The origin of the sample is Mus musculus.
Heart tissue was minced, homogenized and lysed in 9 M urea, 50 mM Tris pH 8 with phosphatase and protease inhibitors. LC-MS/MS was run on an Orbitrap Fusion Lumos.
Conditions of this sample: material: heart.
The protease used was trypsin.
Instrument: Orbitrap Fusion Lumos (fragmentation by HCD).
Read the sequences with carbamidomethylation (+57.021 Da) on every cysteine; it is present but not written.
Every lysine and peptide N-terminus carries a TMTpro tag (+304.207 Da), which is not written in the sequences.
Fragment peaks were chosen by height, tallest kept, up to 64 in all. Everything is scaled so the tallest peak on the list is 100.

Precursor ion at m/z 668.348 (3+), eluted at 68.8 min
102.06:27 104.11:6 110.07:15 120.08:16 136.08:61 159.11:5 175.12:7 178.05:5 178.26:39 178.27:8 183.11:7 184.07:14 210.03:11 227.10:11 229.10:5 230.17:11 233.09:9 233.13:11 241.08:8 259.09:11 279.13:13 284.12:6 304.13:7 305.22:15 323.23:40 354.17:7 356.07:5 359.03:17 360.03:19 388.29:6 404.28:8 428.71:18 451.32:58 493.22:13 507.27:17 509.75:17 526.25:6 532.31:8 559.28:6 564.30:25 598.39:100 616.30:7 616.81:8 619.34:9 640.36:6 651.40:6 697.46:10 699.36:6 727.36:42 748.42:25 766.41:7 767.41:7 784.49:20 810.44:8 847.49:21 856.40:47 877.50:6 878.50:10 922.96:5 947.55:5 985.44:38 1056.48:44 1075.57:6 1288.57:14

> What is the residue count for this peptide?
12 residues in total.

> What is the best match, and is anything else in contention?
SN(+0.98)GYEEAYSVFK (confidence 0.98)

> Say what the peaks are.
imm E = 102.06, imm F = 120.08, imm Y = 136.08, internal-EE-H2O = 241.08, internal-EE = 259.09, tag ion = 305.22, y1+ = 451.32, b2+ = 507.27, b3+ = 564.30, y2+ = 598.39, y3+ = 697.46, a4+ = 699.36, b4+ = 727.36, y4+ = 784.49, b5+ = 856.40, y5+ = 947.55, b6+ = 985.44, b7+ = 1056.48, b9-H2O+ = 1288.57

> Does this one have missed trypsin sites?
None were missed.

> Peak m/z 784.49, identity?
The annotation at m/z 784.49 is y4+, which stands for the last 4 residues (SVFK), charge 1+.